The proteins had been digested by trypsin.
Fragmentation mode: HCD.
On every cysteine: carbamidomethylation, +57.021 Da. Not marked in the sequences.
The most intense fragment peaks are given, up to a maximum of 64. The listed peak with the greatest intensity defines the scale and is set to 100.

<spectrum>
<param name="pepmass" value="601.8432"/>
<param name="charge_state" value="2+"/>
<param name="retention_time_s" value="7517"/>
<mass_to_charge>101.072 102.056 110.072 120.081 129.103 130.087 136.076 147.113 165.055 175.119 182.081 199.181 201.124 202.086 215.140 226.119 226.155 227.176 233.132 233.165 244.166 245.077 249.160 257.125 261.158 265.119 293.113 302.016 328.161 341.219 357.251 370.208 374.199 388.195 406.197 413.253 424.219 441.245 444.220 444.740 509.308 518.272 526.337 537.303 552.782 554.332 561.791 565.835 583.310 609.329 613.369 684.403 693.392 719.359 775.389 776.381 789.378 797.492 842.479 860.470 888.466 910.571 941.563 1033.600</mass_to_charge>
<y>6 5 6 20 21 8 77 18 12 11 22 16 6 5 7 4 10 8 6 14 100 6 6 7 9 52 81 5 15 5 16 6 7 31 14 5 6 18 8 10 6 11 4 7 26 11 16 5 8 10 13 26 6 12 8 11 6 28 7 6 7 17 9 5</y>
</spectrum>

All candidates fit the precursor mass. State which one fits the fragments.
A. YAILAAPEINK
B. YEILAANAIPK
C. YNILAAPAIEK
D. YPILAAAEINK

Answer: B, YEILAANAIPK. Ion types: b and y; matched: 2 for A, 9 for B, 1 for C and 2 for D.

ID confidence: 99%
Assignments: y1 = 147.11; y2 = 244.17; y3 = 357.25; y6 = 613.37; y7 = 684.40; y8 = 797.49; y9 = 910.57; b2 = 293.11; b3 = 406.20; y1-H2O = 129.10; y1-NH3 = 130.09; y2-H2O = 226.16; a2 = 265.12; internal IL-CO = 199.18; internal IL = 227.18; internal AAN = 257.13; internal AANA = 328.16; internal LAAN = 370.21; imm. E = 102.06; imm. Y = 136.08